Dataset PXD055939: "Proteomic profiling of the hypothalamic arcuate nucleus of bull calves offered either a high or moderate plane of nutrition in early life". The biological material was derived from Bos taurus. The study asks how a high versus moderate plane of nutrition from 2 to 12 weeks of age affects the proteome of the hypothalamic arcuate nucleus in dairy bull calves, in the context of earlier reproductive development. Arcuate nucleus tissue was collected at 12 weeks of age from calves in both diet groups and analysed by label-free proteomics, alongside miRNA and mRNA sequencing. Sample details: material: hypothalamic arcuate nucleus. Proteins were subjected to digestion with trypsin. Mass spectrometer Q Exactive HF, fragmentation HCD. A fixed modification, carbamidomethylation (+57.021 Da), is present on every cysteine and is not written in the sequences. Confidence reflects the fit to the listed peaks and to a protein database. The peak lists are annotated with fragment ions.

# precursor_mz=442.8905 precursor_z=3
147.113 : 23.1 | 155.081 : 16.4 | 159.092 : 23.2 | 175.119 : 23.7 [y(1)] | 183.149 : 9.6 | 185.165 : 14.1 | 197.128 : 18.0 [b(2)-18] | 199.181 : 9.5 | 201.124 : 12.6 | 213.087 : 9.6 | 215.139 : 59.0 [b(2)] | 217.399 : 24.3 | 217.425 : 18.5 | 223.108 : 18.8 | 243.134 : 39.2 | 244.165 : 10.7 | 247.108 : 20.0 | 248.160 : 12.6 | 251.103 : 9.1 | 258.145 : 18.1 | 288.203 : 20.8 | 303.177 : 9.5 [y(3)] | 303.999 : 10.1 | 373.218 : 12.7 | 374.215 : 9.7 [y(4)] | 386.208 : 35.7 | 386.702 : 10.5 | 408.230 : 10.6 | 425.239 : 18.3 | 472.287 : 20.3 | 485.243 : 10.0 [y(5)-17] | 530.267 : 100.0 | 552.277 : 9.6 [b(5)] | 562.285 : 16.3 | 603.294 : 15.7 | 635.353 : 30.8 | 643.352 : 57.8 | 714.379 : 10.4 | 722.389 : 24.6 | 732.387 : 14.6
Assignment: TLHAELCQAGAR, probability 90%
Molecular formula: C54H91N19O18S
Calculated mass: 1325.6510 Da
Mass error: -1.0 ppm
Matched intensity: 17%
Backbone bonds with an ion: 5 of 11
Protein: Lysophosphatidylcholine acyltransferase 4 (LPCAT4, A0AAA9SAW2)
Protein's organism: Bos taurus
Observed mass: 1325.650 Da
Order not fixed by the main ion series: T1-L2, H3-E5, L6-Q8, G10-A11